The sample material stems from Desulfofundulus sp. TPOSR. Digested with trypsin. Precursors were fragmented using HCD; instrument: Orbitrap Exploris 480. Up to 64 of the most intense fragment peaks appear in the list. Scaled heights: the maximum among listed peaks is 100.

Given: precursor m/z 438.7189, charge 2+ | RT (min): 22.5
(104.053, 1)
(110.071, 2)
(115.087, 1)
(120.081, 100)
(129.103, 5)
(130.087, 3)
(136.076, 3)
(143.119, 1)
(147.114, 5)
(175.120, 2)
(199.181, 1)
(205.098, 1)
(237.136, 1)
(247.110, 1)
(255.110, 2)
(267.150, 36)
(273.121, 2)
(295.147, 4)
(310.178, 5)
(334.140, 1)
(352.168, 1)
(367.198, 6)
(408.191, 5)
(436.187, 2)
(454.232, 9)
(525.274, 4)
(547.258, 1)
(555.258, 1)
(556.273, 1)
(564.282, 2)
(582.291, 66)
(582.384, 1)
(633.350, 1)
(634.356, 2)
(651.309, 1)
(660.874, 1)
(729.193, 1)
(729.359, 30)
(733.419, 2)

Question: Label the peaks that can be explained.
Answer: 147.114 y1; 310.178 y2; 367.198 y3; 454.232 y4; 525.274 y5; 582.291 y6; 729.359 y7; 295.147 b2; 352.168 b3; 129.103 y1-H2O; 130.087 y1-NH3; 564.282 y6-H2O; 267.150 a2; 205.098 internal FG; 273.121 internal GASG; 120.081 immonium F; 136.076 immonium Y

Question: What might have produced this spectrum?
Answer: FFGASGYK (prob. 0.99)

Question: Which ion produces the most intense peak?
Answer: That peak, m/z 120.081, is immonium F: the immonium ion of phenylalanine.

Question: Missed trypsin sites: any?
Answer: Count: 0.

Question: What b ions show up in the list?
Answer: b2 and b3.

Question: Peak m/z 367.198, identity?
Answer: The peak at m/z 367.198 comes from y3, that is, the last 3 residues (GYK), charge 1+.